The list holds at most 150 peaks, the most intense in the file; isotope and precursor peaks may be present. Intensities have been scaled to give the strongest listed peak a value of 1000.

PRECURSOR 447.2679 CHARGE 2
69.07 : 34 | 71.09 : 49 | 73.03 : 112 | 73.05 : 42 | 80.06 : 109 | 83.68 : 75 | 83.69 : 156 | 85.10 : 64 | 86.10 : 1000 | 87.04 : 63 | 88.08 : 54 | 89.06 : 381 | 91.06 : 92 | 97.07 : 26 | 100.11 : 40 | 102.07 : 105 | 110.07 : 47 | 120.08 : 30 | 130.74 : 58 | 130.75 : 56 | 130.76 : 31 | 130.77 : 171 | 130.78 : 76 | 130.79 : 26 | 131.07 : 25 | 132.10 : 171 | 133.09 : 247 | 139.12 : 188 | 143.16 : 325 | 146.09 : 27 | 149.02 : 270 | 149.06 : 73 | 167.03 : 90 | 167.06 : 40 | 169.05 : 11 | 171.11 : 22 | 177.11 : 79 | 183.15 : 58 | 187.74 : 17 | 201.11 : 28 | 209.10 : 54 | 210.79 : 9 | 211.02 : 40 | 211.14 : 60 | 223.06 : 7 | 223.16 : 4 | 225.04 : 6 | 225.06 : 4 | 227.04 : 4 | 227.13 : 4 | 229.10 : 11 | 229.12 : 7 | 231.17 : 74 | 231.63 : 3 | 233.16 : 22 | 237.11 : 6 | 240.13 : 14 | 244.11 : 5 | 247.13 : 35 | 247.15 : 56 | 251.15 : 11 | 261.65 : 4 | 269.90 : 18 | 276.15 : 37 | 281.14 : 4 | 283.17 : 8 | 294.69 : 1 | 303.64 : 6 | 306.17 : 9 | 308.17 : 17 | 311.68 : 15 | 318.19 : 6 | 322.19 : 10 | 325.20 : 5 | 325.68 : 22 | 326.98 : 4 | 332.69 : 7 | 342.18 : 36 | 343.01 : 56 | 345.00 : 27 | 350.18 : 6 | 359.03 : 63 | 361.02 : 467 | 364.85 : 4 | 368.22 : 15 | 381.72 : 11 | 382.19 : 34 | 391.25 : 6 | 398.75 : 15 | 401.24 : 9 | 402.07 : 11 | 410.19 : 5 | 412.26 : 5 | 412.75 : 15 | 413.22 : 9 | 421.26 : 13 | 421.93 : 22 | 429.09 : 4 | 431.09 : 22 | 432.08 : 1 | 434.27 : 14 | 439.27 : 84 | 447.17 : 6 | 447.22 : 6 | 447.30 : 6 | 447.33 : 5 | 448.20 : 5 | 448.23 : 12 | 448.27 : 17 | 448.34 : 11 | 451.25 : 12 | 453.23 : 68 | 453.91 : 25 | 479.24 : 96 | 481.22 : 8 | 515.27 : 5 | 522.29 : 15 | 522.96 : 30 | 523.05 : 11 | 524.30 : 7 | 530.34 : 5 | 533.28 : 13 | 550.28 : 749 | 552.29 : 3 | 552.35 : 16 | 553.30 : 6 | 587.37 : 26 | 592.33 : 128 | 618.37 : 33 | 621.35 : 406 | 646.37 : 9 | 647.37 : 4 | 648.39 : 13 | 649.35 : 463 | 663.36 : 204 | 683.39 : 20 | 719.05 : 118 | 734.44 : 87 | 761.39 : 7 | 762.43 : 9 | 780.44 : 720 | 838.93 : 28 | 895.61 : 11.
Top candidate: IPMIHAVL (confidence 99%)
Elemental formula: C42H72N10O9S | Mass error: +0.9 ppm | Bonds covered: 7 of 7 | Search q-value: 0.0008 | Protein match: ATP-dependent RNA helicase DDX24 (DDX24, Q9GZR7) | Residues: 249-256 | Taxon: Homo sapiens | Observed mass: 892.521 Da
Explained peaks:
| m/z | ion |
|---|---|
| 132.10 | y1 |
| 231.17 | y2 |
| 439.27 | y4 |
| 552.35 | y5 |
| 683.39 | y6 |
| 780.44 | y7 |
| 211.14 | b2 |
| 342.18 | b3 |
| 592.33 | b5 |
| 663.36 | b6 |
| 762.43 | b7 |
| 381.72 | b7²⁺ |
| 421.26 | y4-H2O |
| 183.15 | a2 |
| 734.44 | a7 |
| 308.17 | int. HAV |
| 322.19 | int. IHA |
| 382.19 | int. MIH |
| 453.23 | int. MIHA |
| 479.24 | int. PMIH |
| 550.28 | int. PMIHA |
| 649.35 | int. PMIHAV |
| 86.10 | Imm-L/I |
| 110.07 | Imm-H |

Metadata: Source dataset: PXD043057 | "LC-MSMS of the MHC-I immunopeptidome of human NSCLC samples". The biological material was derived from Homo sapiens. No protease was added before measurement. Instrument = orbitrap.